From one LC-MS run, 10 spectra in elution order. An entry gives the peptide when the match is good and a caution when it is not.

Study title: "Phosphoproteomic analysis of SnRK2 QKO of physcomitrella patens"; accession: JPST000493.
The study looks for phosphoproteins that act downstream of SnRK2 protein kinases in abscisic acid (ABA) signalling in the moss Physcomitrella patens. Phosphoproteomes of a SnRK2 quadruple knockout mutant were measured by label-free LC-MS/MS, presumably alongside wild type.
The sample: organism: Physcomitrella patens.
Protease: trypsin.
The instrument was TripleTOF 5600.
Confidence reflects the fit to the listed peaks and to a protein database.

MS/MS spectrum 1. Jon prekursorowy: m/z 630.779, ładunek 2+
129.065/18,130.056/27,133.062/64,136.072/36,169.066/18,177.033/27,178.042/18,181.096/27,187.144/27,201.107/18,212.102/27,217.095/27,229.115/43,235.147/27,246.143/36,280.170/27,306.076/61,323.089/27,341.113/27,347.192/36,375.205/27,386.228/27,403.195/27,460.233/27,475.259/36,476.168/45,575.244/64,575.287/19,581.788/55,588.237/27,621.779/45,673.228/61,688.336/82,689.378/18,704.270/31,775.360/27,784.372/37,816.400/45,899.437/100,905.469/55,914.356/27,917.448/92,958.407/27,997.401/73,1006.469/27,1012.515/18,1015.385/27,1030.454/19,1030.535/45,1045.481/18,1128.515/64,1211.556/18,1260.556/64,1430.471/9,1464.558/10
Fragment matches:
internal AG 129.065
y1 133.062
y2-NH3 229.115
a2 235.147
y2 246.143
y3 347.192
b4-H3PO4 403.195
y4 475.259
b6-H3PO4 575.244
p-H3PO4(2+) 581.788
p-H2O(2+) 621.779
b6 673.228
b7-H3PO4 688.336
b8-H3PO4 816.400
b8 914.356
b9-H3PO4 917.448
b9-H2O 997.401
b10-H3PO4 1030.535
b10 1128.515
p 1260.556
Proposed peptides: {"VYS(ph)AGDIQTLN": 0.99}

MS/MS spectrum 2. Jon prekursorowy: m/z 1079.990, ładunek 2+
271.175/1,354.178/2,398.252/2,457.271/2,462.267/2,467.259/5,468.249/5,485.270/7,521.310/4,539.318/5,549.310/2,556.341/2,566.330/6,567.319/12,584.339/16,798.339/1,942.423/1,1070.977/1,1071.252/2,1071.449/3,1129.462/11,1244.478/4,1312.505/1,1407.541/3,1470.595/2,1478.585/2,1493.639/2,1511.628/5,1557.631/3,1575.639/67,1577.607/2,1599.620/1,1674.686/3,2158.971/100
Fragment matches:
b4-H2O 354.178
b5-H2O 467.259
b5-NH3 468.249
b5 485.270
a6 556.341
b6-H2O 566.330
b6-NH3 567.319
b6 584.339
y8 798.339
y18-H2O(2+) 942.423
p-H2O(2+) 1070.977
y11 1129.462
y12 1244.478
y13 1407.541
y14 1478.585
y15-CH4SO 1511.628
y15-H2O 1557.631
y15 1575.639
y16 1674.686
p 2158.971
Proposed peptides: {"SVANLVPAYDPSM(ox)ENGPHGTS": 0.90}

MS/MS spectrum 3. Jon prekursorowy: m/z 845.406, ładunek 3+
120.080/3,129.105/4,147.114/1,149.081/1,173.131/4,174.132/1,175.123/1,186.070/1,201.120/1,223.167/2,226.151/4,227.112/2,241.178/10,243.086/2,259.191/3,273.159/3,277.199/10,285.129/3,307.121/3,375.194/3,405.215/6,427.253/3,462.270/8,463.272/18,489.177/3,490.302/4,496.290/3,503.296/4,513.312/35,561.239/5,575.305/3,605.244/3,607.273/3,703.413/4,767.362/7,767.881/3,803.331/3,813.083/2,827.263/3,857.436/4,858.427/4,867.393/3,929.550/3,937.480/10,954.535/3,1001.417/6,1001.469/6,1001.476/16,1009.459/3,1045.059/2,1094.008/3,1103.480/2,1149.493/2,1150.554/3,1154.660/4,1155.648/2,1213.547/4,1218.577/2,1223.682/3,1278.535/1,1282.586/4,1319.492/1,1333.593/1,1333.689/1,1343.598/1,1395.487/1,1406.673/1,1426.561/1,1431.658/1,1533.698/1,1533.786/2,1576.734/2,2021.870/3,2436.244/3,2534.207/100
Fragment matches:
immonium F 120.080
a2 173.131
b2 201.120
b4 405.215
y4-NH3 496.290
y4 513.312
y10(2+) 607.273
b7 703.413
b14(2+) 767.362
y8 1001.469
y19(2+) 1094.008
b11 1154.660
y10 1213.547
b12-H3PO4 1223.682
y11-H3PO4 1282.586
b18 2021.870
Proposed peptides: {"SIFGLGKPEPKS(ph)PDPEM(ox)DPQLR": 0.90}

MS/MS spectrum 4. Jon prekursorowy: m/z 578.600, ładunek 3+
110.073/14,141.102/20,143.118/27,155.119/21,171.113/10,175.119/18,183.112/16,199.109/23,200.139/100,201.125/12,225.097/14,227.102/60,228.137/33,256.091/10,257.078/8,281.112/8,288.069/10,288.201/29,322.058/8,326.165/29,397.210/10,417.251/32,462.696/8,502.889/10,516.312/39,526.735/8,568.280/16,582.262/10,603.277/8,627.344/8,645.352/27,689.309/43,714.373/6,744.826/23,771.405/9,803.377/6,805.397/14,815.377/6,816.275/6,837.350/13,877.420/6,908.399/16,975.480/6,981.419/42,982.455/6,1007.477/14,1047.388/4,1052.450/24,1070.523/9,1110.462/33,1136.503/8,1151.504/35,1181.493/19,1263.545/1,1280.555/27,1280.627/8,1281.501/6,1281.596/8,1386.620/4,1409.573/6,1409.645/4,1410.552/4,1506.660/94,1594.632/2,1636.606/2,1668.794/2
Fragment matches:
internal VA-CO 143.118
internal VA 171.113
y1 175.119
internal PE-CO 199.109
a2 200.139
internal PE 227.102
b2 228.137
y2 288.201
internal PEVA 397.210
y3 417.251
y11(3+) 502.889
y4 516.312
y5-H2O 627.344
y5 645.352
y11-H2O(2+) 744.826
y7 1110.462
y8 1181.493
y9-NH3 1263.545
y9 1280.555
y11 1506.660
Proposed peptides: {"NLPEVAGC(gsh)EVELR": 0.90}

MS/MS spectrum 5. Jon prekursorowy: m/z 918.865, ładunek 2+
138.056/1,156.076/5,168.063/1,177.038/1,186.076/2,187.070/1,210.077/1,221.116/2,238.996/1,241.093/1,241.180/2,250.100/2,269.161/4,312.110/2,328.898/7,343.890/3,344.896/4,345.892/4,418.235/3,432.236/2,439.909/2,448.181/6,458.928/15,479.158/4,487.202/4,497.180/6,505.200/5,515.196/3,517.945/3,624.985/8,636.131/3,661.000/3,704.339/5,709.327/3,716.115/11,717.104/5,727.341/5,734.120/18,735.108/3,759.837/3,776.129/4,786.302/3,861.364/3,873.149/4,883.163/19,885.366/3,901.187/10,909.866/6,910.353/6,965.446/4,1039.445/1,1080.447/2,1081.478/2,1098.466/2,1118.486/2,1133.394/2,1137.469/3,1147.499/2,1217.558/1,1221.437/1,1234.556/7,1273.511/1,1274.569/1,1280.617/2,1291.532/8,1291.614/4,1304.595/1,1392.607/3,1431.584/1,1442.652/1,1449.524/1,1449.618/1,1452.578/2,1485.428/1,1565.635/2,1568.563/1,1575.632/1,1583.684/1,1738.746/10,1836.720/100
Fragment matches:
y1 156.076
y2 269.161
b5-H3PO4 448.181
b6-H3PO4 505.200
y6 704.339
y15-H3PO4(2+) 759.837
p-H2O(2+) 909.866
p-NH3(2+) 910.353
y8 965.446
b11 1133.394
y11 1234.556
y12-NH3 1274.569
y13 1392.607
y14 1449.618
b15 1568.563
b16-H3PO4 1583.684
p 1836.720
Proposed peptides: {"YGS(ph)GTGPGDNFGSQYLH": 0.45, "YGSGT(ph)GPGDNFGSQYLH": 0.15, "other": 0.40}
Too few site-determining ions to place the modification firmly.

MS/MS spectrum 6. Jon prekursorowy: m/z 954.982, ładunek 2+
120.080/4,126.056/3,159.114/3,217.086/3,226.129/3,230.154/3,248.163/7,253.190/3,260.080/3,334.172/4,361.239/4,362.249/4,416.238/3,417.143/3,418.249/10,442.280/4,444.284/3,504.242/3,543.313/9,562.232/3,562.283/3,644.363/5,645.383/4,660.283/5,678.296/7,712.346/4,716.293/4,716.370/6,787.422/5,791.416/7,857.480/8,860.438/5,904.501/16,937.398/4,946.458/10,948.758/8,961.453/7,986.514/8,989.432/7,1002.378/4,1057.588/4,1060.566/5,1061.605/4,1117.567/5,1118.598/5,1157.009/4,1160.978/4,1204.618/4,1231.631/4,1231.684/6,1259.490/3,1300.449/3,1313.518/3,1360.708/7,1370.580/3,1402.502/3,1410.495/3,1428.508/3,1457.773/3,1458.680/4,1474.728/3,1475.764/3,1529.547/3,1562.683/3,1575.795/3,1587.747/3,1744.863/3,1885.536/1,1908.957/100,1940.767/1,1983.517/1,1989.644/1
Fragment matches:
immonium F 120.080
a2 159.114
y2-H2O 230.154
y2 248.163
b3 334.172
y3 361.239
b6 678.296
y7 791.416
y8 904.501
p-NH3(2+) 946.458
y12 1231.631
y13 1360.708
y14 1474.728
y15 1575.795
b17-H2O 1744.863
p 1908.957
Proposed peptides: {"SVFTNENGGVIDDTVITK": 0.90}

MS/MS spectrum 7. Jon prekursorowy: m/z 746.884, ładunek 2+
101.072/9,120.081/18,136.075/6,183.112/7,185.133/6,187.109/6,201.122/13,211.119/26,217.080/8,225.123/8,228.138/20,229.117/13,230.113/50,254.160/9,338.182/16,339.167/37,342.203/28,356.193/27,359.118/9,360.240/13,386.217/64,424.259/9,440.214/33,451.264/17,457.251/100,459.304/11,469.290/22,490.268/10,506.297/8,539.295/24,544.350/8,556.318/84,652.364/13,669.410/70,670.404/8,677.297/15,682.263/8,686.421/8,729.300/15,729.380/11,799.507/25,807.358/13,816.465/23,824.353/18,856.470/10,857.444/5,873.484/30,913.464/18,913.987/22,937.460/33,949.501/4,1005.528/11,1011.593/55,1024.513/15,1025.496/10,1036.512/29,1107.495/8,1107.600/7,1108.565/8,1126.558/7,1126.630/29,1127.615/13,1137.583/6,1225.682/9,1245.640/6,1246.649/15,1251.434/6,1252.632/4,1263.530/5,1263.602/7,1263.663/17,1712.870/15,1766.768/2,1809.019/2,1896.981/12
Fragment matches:
a1 101.072
immonium F 120.081
b2 228.138
y2 230.113
internal RP 254.160
b3-H2O 338.182
b3-NH3 339.167
b3 356.193
y3 386.217
b4-H2O 451.264
y4 457.251
y5-NH3 539.295
y5 556.318
y6 669.410
b6 677.297
y7 816.465
b7 824.353
y8-NH3 856.470
y8 873.484
b8 937.460
b9 1036.512
y10 1137.583
b11-H2O 1245.640
b11-NH3 1246.649
b11 1263.663
Proposed peptides: {"QVQIC(triox)GFLVARPN": 0.90}

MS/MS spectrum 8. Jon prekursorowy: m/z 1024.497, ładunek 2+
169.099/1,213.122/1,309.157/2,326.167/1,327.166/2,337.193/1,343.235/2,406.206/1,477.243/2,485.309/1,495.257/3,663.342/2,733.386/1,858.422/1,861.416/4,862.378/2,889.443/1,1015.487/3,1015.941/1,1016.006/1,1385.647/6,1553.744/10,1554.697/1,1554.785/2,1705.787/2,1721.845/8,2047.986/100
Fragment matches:
b2 169.099
b4-H2O 309.157
b4 327.166
y3 343.235
b5-H2O 406.206
b6-H2O 477.243
y5 485.309
b6 495.257
b8 663.342
y8 858.422
y17(2+) 861.416
b10 889.443
p-H2O(2+) 1015.487
y13 1385.647
y15 1553.744
p 2047.986
Proposed peptides: {"PASAPAPAPESVDDEEAAPVK": 0.90}

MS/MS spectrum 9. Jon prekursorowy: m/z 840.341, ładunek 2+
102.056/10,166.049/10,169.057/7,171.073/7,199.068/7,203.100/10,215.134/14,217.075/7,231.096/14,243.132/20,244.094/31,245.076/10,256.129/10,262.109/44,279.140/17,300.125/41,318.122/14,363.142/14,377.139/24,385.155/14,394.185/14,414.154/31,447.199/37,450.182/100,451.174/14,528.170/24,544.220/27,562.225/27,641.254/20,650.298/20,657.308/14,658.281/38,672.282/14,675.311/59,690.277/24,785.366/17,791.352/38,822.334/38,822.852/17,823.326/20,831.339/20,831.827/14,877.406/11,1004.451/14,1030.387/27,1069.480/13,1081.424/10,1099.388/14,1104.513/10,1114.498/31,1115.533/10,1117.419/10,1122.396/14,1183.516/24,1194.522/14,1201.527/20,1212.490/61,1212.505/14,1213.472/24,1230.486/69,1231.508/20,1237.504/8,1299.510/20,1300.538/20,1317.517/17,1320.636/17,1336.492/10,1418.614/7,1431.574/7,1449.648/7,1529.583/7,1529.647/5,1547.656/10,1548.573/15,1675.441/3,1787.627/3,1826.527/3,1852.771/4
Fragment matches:
immonium E 102.056
b2 243.132
y2-H2O 244.094
y2-NH3 245.076
y4 450.182
y6 650.298
b8-H3PO4 785.366
p-H3PO4(2+) 791.352
p-H2O(2+) 831.339
p-NH3(2+) 831.827
b9 1030.387
b10-H2O 1099.388
b10 1117.419
y10 1122.396
b11-H2O 1212.490
b11 1230.486
b12-H2O 1299.510
b12 1317.517
y12 1336.492
b14-H3PO4 1449.648
b14-H2O 1529.583
y14-H2O 1548.573
Proposed peptides: {"LETVDS(ph)GTM(ox)SISTEN": 0.70, "LETVDSGT(ph)M(ox)SISTEN": 0.20, "LET(ph)VDSGTM(ox)SISTEN": 0.05}
Too few site-determining ions to place the modification firmly.

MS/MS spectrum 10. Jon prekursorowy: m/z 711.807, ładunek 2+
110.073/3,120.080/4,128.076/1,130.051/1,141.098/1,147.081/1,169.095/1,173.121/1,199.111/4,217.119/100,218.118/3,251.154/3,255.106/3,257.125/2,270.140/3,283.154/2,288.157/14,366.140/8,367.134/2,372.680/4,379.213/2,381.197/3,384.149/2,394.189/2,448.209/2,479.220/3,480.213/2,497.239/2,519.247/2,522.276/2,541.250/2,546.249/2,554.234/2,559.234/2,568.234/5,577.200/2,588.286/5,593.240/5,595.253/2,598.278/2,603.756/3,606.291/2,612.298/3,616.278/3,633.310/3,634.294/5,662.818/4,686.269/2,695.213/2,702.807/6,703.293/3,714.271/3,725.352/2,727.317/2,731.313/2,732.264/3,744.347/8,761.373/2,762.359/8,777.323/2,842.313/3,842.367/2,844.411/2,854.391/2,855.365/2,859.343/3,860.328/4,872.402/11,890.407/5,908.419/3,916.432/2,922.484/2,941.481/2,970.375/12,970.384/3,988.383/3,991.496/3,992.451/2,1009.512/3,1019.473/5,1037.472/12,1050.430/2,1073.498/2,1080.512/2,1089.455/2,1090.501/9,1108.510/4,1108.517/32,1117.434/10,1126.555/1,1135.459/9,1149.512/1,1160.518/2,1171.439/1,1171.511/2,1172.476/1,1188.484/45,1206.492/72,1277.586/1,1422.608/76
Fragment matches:
immonium H 110.073
immonium F 120.080
internal AP 169.095
y2-H2O 199.111
y2 217.119
internal QQ 257.125
y3-H2O 270.140
y3 288.157
b4-H3PO4 384.149
b5-H3PO4 497.239
b9-H3PO4(2+) 519.247
internal HQQF 541.250
y5-NH3 546.249
b9-H2O(2+) 559.234
b9(2+) 568.234
b5-H2O 577.200
b10(2+) 603.756
b6-H3PO4 634.294
p-H3PO4(2+) 662.818
p-H2O(2+) 702.807
p-NH3(2+) 703.293
b6-H2O 714.271
b6 732.264
b7-H3PO4 762.359
b7-H2O 842.313
b7 860.328
b8-H3PO4 890.407
y8 941.481
b8-H2O 970.375
b8 988.383
b9-H3PO4 1037.472
b10-H3PO4 1108.517
b9-H2O 1117.434
b9 1135.459
b10-H2O 1188.484
b10 1206.492
p 1422.608
Proposed peptides: {"EGS(ph)QLHQQFAPT": 0.99}